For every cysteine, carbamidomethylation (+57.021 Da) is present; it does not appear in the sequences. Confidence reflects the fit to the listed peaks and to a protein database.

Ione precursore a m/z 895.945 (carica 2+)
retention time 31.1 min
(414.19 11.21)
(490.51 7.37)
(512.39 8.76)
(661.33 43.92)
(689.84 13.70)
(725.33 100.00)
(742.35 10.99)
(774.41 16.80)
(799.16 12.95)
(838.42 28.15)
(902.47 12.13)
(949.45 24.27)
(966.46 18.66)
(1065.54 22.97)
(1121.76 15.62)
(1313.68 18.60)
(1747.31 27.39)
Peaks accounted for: 414.19 (b(4)); 725.33 (y(6)); 838.42 (y(7)); 949.45 (y(8)-NH3); 966.46 (y(8)); 1065.54 (y(9))
Ranked matches:
#1 IADNPTNVQLP[Oxidation]GMYNK (55%)
#2 IADNPTNVQLPGM[Oxidation]YNK (35%)

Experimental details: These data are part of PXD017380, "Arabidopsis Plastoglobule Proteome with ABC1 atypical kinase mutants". The sample material stems from Arabidopsis thaliana. Sample conditions: strain: Col-0; time: 2.5 weeks growth; medium: soil, 16 hour photoperiod. Proteolysis was carried out with trypsin. Data acquired on Q Exactive.